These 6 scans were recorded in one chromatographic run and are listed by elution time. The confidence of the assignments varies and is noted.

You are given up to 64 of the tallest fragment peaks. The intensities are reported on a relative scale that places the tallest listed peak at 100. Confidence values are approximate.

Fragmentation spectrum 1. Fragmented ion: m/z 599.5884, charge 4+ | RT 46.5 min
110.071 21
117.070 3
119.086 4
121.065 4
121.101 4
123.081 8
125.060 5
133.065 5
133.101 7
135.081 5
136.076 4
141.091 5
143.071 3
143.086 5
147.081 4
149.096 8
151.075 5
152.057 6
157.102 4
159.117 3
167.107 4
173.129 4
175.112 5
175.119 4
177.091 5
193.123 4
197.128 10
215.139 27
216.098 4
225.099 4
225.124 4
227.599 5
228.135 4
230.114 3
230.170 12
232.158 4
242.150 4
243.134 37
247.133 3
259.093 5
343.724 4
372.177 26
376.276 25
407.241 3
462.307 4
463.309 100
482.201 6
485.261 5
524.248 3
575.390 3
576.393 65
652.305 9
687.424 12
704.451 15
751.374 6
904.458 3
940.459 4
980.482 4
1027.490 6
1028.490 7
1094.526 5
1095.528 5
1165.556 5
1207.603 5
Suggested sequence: IEELNTQVAVHSEQIQISK[TMT6plex]
Chance of being right: 90%
Peak identities:
y1+ 376.276
y2+ 463.309
y2++ 232.158
y3+ 576.393
y4+ 704.451
b2+ 243.134
b3+ 372.177
b4+ 485.261
y4-NH3+ 687.424
y4-H2O++ 343.724
b2-H2O+ 225.124
a2+ 215.139
internal NT 216.098
internal HS 225.099
internal LN 228.135
internal TQ 230.114
internal QI 242.150
internal EE 259.093
internal VAVH 407.241
internal HSEQ 482.201
Imm-H 110.071
whole tag 230.170

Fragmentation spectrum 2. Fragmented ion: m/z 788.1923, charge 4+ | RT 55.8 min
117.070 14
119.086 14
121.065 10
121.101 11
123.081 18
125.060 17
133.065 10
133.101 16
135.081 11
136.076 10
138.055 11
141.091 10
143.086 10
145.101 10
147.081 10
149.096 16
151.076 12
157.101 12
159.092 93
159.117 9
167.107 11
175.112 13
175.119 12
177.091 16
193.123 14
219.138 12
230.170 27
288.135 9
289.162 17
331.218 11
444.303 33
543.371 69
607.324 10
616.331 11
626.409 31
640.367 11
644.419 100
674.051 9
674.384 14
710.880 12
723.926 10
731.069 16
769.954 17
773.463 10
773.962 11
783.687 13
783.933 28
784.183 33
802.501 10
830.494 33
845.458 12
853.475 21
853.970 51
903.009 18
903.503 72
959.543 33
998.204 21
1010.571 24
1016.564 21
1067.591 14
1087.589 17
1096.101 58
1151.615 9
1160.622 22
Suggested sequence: [TMT6plex]-TLVTWEGNTLVC[Carbamidomethyl]VQ[Deamidated]K[TMT6plex]GEK[TMT6plex]ENR
Chance of being right: 25%
Alternative assignments: [TMT6plex]-TLVTWEGN[Deamidated]TLVC[Carbamidomethyl]VQK[TMT6plex]GEK[TMT6plex]ENR 20%
Same sequence; the site is what is uncertain.
Peak identities for the first candidate:
y1+ 175.119
y2+ 289.162
y10++ 853.970
y11++ 903.503
y12+++ 640.367
y13++ 1010.571
y13+++ 674.051
y14++ 1067.591
y15++ 1096.101
y15+++ 731.069
y16++ 1160.622
b1+ 331.218
b2+ 444.303
b3+ 543.371
b4+ 644.419
b5+ 830.494
b6+ 959.543
b7+ 1016.564
y10-NH3++ 845.458
y15-NH3++ 1087.589
y16-H2O++ 1151.615
b4-H2O+ 626.409
a5+ 802.501
p-H2O++++ 783.687
p-NH3++++ 783.933
internal TW 288.135
Imm-W 159.092
whole tag 230.170
y13+++ isotope 674.384
p-NH3++++ isotope 784.183

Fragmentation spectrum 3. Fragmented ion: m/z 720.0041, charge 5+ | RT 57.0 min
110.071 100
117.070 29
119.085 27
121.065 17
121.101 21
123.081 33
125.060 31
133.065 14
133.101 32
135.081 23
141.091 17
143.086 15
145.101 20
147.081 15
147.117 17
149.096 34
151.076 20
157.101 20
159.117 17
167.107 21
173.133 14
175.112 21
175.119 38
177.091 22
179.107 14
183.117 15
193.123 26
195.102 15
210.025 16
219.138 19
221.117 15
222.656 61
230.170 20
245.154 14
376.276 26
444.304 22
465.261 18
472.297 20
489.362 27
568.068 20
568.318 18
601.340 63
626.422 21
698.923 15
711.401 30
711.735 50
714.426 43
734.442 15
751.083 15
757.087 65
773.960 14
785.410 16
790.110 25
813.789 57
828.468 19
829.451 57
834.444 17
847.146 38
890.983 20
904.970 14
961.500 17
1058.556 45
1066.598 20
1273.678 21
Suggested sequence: [TMT6plex]-IEELNTQ[Deamidated]VAVHSEQIQISK[TMT6plex]TEVTDLRR
Chance of being right: 65%
Alternative assignments: [TMT6plex]-IEELN[Deamidated]TQVAVHSEQIQISK[TMT6plex]TEVTDLRR 25%
Same sequence; the site is what is uncertain.
Peak identities for the first candidate:
y1+ 175.119
y3+ 444.304
y3++ 222.656
y11++ 773.960
y16++ 1066.598
y16+++ 711.401
y17+++ 757.087
y18+++ 790.110
y19+++ 813.789
b2+ 472.297
b3+ 601.340
b4+ 714.426
b5+ 828.468
b7+ 1058.556
b14++ 904.970
b15++ 961.500
Imm-H 110.071
whole tag 230.170
y16+++ isotope 711.735

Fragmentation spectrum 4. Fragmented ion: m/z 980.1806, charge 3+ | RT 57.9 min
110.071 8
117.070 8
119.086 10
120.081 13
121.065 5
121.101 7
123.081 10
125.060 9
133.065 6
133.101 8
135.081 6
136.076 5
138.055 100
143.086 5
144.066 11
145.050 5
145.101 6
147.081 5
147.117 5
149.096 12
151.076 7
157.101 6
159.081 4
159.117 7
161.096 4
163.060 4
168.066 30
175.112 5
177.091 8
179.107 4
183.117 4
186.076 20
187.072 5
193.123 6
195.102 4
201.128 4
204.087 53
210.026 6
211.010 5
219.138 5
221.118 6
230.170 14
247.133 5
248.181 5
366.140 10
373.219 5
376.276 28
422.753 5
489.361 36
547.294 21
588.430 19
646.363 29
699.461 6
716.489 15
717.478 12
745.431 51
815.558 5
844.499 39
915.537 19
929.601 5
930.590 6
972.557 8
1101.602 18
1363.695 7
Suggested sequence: [TMT6plex]-TTDVVVAGEFDQGSDEENVQVLK[TMT6plex] as its M+1 isotope
Chance of being right: 65%
Alternative assignments: [TMT6plex]-TTDVVVAGEFDQ[Deamidated]GSDEENVQVLK[TMT6plex] 15%; [TMT6plex]-TTDVVVAGEFDQGSDEEN[Deamidated]VQVLK[TMT6plex] 10%
Peak identities for the first candidate:
y1+ 376.276
y2+ 489.361
y3+ 588.430
y4+ 716.489
y5+ 815.558
y6+ 929.601
b3+ 547.294
b4+ 646.363
b5+ 745.431
b6+ 844.499
b7+ 915.537
b8+ 972.557
b9+ 1101.602
b11+ 1363.695
y4-NH3+ 699.461
Imm-F 120.081
whole tag 230.170

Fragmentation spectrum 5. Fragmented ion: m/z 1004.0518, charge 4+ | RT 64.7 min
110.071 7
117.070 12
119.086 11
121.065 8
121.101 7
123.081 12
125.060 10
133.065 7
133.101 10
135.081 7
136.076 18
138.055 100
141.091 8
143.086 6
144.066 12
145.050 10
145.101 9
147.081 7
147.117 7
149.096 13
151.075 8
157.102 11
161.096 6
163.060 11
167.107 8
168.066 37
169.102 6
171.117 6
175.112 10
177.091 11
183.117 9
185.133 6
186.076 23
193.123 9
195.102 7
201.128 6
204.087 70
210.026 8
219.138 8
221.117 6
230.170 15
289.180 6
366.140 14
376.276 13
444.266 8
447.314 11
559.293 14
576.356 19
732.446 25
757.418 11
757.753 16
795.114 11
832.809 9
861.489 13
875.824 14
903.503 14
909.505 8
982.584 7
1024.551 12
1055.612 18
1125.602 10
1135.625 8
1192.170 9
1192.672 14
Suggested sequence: [TMT6plex]-VDN[Deamidated]GK[TMT6plex]ELIAVREVSGNELIQTYTYEGVEAK[TMT6plex]
Chance of being right: 85%
Peak identities:
y1+ 376.276
y2+ 447.314
y3+ 576.356
y5+ 732.446
y6+ 861.489
y7+ 1024.551
y8+ 1125.602
b2+ 444.266
b3+ 559.293
b17++ 1135.625
b17+++ 757.418
b18++ 1192.170
b18+++ 795.114
b19+++ 832.809
Imm-Y 136.076
whole tag 230.170
b17+++ isotope 757.753
b18++ isotope 1192.672

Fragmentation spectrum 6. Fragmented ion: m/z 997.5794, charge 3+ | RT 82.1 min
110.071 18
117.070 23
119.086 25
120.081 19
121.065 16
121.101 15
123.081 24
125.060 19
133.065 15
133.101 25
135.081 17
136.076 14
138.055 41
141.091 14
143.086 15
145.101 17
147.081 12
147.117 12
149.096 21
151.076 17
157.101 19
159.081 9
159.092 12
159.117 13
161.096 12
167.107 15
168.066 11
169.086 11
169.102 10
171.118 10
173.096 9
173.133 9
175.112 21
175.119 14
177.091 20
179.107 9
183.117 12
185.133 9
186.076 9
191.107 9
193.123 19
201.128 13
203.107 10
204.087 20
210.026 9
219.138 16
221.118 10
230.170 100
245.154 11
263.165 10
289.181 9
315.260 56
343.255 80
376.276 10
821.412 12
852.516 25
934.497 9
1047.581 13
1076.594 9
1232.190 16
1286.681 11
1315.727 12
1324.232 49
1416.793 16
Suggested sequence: [TMT6plex]-IPSPTLFGEDIK[TMT6plex]SVLLTTQSQTR as its M+1 isotope
Chance of being right: 90%
Peak identities:
y1+ 175.119
y7+ 821.412
y8+ 934.497
y9+ 1047.581
y13++ 852.516
y17++ 1076.594
y20++ 1232.190
y22++ 1324.232
b1+ 343.255
b10+ 1286.681
y22-NH3++ 1315.727
a1+ 315.260
Imm-F 120.081
whole tag 230.170

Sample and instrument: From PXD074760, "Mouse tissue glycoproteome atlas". Sample source (organism): Mus musculus. Sample details: strain: C57BL/6N; material: small intestine; extract: glycopeptide enriched (ZIC-HILIC); sex: 5 male and 5 female mice plus pooled reference in one TMT set. Proteins were cut into peptides with trypsin. Run on Orbitrap Exploris 240, fragmented with HCD.